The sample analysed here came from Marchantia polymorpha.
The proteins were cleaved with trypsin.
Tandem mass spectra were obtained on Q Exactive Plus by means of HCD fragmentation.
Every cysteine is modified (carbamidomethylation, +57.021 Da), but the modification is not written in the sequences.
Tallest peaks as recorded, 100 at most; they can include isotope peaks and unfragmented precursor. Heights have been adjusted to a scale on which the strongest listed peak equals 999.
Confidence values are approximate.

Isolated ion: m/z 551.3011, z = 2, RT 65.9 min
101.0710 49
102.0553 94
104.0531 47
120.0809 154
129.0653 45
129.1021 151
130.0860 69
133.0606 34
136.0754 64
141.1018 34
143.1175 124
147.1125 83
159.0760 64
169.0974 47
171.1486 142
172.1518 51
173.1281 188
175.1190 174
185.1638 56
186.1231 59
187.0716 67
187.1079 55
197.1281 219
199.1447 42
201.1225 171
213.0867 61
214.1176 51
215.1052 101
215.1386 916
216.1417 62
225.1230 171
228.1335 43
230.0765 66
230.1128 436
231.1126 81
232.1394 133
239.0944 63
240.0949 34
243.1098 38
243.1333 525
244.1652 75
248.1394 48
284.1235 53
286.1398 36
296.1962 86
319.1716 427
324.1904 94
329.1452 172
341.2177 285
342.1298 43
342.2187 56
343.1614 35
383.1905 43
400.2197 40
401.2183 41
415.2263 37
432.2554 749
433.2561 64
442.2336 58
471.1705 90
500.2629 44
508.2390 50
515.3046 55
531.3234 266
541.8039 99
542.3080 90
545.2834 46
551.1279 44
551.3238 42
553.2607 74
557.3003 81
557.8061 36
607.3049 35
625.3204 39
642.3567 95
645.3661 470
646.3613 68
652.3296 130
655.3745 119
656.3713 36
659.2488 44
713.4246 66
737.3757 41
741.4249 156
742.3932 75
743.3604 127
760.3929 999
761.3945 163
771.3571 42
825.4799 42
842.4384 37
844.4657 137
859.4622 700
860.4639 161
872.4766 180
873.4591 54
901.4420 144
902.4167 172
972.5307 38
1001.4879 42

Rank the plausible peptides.
ELVDNVLSGR (confidence 99%)

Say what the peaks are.
102.0553 (a1), 173.1281 (int. LS-CO), 175.1190 (y1), 186.1231 (int. NV-CO), 201.1225 (int. LS), 214.1176 (int. NV), 215.1386 (a2), 216.1417 (a2 M+1), 225.1230 (b2-H2O), 230.0765 (int. DN), 232.1394 (y2), 243.1333 (b2), 319.1716 (y3), 324.1904 (b3-H2O), 329.1452 (int. VDN), 415.2263 (y4-NH3), 432.2554 (y4), 433.2561 (y4 M+1), 531.3234 (y5), 553.2607 (b5-H2O), 645.3661 (y6), 652.3296 (b6-H2O), 743.3604 (y7-NH3), 760.3929 (y7), 761.3945 (y7 M+1), 842.4384 (y8-NH3), 859.4622 (y8), 860.4639 (y8 M+1)

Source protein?
ubiquitinyl hydrolase 1 (MARPO_0015s0043, A0A2R6XGL2), residues 662 to 671.

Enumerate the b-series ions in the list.
b2.

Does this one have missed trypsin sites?
Count: 0.

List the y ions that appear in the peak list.
y1, y2, y3, y4, y5, y6, y7 and y8.